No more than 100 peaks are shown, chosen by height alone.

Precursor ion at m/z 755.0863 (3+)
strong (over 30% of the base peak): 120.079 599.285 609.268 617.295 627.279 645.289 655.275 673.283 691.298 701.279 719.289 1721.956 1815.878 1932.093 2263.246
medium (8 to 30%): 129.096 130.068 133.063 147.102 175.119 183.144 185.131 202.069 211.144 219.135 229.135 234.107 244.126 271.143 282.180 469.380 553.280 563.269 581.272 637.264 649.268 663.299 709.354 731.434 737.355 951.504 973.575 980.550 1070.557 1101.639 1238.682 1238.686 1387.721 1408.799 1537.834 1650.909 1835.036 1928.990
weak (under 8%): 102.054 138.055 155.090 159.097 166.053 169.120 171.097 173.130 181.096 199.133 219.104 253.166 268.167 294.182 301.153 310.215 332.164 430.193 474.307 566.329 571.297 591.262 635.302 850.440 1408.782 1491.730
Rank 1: IAM[Oxidation]PLAIEGLHQIEGSLSVLR
Confidence in the match: 99%
Mass error: -1.6 ppm; Matched intensity: 24%; Bond coverage: 13 of 20; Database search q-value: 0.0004; Precursor neutral mass: 2262.237 Da
Matched peaks:
| m/z | ion |
|---|---|
| 1932.093 | y18 |
| 2263.246 | prec |
| 1721.956 | y16 |
| 185.131 | b2 |
| 973.575 | y9 |
| 1537.834 | y14 |
| 1101.639 | y10 |
| 1650.909 | y15 |
| 1835.036 | y17 |
| 175.119 | y1 |
| 1408.799 | y13 |
| 731.434 | y7 |
| 1238.686 | y11 |
| 332.164 | b3 |
| 102.054 | immonium E |
| 268.167 | b3-64 |
| 474.307 | y4 |

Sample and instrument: Digestion was done with trypsin.